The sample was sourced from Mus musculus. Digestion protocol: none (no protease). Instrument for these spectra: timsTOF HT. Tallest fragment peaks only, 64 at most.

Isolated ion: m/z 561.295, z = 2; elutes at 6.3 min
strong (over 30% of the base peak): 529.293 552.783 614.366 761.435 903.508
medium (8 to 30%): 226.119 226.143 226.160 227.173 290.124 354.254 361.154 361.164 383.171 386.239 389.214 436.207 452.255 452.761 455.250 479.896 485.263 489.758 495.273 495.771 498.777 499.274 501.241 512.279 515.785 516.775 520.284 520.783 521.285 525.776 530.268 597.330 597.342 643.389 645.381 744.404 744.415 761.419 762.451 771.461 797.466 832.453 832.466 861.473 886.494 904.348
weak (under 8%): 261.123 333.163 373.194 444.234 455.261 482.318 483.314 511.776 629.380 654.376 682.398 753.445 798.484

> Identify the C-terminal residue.
Asparagine, symbol N.

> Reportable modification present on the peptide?
Yes, the peptide bears oxidation on M2.

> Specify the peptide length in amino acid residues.
10 residues in total.

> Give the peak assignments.
261.123 (y2), 389.214 (y3), 614.366 (y5), 761.435 (y6), 832.466 (y7), 903.508 (y8), 452.255 (y8^2+), 525.776 (y9^2+), 361.154 (b4), 861.473 (b8), 495.273 (b9^2+), 597.330 (y5-NH3), 744.404 (y6-NH3), 886.494 (y8-NH3), 226.119 (b3-CH4SO), 797.466 (b8-CH4SO), 333.163 (a4), 529.293 (parent-CH4SO^2+), 552.783 (parent-NH3^2+), 354.254 (int PKK)

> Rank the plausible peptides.
1. AM[Oxidation]AAFPKKQN - 0.99

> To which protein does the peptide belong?
Cytochrome c oxidase subunit 7A2, mitochondrial (Cox7a2, P48771), residues 74 to 83.

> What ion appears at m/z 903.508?
The ion at m/z 903.508 is y8, corresponding to the last 8 residues (AAFPKKQN), charge 1+.

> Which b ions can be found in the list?
b4, b8 and b9.